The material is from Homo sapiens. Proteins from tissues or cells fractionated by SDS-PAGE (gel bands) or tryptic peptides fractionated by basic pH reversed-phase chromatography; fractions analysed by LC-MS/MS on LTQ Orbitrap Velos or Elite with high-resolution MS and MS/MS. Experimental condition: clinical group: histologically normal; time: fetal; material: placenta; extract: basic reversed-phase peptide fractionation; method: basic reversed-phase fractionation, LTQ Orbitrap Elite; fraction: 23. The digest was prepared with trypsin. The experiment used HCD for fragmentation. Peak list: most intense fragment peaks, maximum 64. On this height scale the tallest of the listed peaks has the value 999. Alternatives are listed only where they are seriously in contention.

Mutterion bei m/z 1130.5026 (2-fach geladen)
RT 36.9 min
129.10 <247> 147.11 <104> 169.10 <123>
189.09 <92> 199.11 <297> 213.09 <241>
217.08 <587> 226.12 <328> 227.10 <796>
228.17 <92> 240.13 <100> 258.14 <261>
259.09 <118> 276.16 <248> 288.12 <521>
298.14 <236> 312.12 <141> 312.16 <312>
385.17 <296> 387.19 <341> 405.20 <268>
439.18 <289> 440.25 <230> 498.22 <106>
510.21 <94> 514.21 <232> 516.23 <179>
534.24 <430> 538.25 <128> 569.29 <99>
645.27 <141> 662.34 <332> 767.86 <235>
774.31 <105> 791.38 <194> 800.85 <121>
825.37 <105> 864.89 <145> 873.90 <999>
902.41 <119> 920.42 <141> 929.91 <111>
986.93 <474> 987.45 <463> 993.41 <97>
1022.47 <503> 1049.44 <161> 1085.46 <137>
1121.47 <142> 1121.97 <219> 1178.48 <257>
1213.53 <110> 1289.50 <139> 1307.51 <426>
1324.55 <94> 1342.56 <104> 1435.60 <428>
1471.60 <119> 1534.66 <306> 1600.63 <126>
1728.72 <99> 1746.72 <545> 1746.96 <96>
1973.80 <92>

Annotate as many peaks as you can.
147.11  y1+ +K
276.16  y2+ +E
405.20  y3+ +E
534.24  y4+ +E
662.34  y5+ +K
791.38  y6+ +E
920.42  y7+ +E
767.86  y12++
873.90  y14++ +PD
1022.47  y17++ +APQ[+0.9840]
217.08  b2+ +TD
288.12  b3+ +A
385.17  b4+ +P
514.21  b5+ +Q[+0.9840]
825.37  b8+ +PDV
129.10  y1-H2O+
258.14  y2-H2O+
387.19  y3-H2O+
516.23  y4-H2O+
902.41  y7-H2O+
645.27  y10-H2O++
864.89  y14-H2O++
929.91  y15-NH3++
189.09  a2+
169.10  internal-AP
199.11  internal-PQ[+0.9840]-CO
213.09  internal-PD
227.10  internal-PQ[+0.9840]
228.17  internal-VK
259.09  internal-EE
298.14  internal-APQ[+0.9840]
312.16  internal-PDV
439.18  internal-PQ[+0.9840]PD
440.25  internal-PDVK
538.25  internal-PQ[+0.9840]PDV
569.29  internal-PDVKE

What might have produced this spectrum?
#1 TDAPQ[+0.9840]PDVKEEEEEKEEEK [0.99]

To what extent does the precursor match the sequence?
That is an error of -0.3 ppm, since the calculated m/z is 1130.5030.